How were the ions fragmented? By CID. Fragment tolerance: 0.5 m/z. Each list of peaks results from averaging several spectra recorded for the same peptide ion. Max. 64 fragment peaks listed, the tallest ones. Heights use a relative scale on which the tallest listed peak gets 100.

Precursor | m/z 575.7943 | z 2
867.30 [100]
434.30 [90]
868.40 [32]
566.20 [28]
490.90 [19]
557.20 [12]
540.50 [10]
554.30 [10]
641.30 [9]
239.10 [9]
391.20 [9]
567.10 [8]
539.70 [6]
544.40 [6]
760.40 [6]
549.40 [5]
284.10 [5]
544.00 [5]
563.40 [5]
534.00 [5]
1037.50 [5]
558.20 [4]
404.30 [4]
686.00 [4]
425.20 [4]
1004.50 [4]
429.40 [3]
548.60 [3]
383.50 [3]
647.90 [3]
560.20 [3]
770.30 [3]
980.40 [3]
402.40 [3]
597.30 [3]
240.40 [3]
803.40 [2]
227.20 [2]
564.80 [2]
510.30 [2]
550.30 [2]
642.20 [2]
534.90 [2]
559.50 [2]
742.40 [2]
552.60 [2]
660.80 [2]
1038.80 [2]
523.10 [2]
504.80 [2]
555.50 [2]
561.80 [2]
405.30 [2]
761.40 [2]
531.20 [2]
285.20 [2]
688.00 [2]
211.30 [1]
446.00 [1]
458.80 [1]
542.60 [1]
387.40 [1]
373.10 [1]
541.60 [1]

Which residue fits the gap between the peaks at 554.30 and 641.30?
Observed difference: 87.00. Matching residue: serine (S). Residue mass: 87.03.

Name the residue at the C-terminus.
Lysine, i.e. K.

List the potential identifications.
IGLPESYPM[+15.9949]K - 0.99

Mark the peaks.
* 284.10 = b3+
* 391.20 = y3+
* 434.30 = y7++
* 490.90 = y8++
* 510.30 = b5+
* 554.30 = y4+
* 597.30 = b6+
* 641.30 = y5+
* 642.20 = y5+ M+1
* 742.40 = b7-H2O+
* 760.40 = b7+
* 761.40 = b7+ M+1
* 770.30 = y6+
* 867.30 = y7+
* 868.40 = y7+ M+1
* 980.40 = y8+
* 1004.50 = b9+
* 1037.50 = y9+